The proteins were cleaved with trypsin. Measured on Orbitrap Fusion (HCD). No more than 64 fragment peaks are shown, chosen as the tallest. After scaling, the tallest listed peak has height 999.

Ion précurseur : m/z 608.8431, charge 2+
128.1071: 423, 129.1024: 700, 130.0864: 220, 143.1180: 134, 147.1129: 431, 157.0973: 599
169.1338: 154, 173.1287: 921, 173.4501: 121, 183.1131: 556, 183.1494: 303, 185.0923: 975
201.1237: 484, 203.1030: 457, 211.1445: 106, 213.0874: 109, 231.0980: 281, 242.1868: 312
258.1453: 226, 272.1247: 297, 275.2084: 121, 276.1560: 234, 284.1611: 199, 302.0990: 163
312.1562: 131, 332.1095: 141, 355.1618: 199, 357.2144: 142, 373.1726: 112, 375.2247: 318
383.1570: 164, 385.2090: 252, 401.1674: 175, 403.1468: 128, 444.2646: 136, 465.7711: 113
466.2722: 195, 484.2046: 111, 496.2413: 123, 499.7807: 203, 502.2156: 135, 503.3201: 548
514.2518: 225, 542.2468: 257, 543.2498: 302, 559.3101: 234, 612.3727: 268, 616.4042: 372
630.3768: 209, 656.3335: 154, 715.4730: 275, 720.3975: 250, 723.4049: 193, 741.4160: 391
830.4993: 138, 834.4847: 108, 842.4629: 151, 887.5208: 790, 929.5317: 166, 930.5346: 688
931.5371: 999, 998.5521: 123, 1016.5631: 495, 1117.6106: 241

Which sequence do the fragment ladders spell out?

The uncharged mass of the precursor at m/z 608.8431 (2+) is 1215.672 Da.

y ladder, starting at 19.018 for water plus a proton, read from the C-terminus:
y1 147.1129: +128.0951 = K
y2 276.1560: +129.0431 = E
y3 375.2247: +99.0687 = V
y4 503.3201: +128.0954 = K
y5 616.4042: +113.0841 = L/I
y6 715.4730: +99.0688 = V
y7 830.4993: +115.0263 = D
y8 887.5208: +57.0215 = G
y9 1016.5631: +129.0423 = E
y10 1117.6106: +101.0475 = T
Going from the last y ion to the whole peptide (MH+): 99.07 = V

b ladder from the N-terminus, baseline proton = 1.007:
b2 201.1237: +200.1164 = possibly L/I + S, or T + V (order not shown)
b? 502.2156: +301.0919 = possibly D + W (order not shown)
b? 842.4629: +340.2473 = a gap of unknown composition
MH+ minus water minus the last b ion: 356.21 = a gap of unknown composition

The peptide matched here is VTEGDVLKVEK; its mass is calculated as 1215.671 Da. The mass differences alone cannot distinguish L from I.

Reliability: 0.99
Interpreted peaks: y1-H2O+ (129.1024) | y1-NH3+ (130.0864) | y1+ (147.1129) | a2+ (173.1287) | b2-H2O+ (183.1131) | b2+ (201.1237) | int. TE-CO (203.1030) | int. TE-H2O (213.0874) | int. TE (231.0980) | int. LK (242.1868) | y2-H2O+ (258.1453) | int. GDV (272.1247) | y2+ (276.1560) | int. EGD (302.0990) | b3-H2O+ (312.1562) | y3-H2O+ (357.2144) | y3+ (375.2247) | int. GDVL (385.2090) | int. EGDV (401.1674) | int. TEGD (403.1468) | y8++ (444.2646) | b5-H2O+ (484.2046) | y9-H2O++ (499.7807) | b5+ (502.2156) | y4+ (503.3201) | y10++ (559.3101) | y5+ (616.4042) | y6+ (715.4730) | y7+ (830.4993) | b8+ (842.4629) | y8+ (887.5208) | y9-H2O+ (998.5521) | y9+ (1016.5631) | y10+ (1117.6106)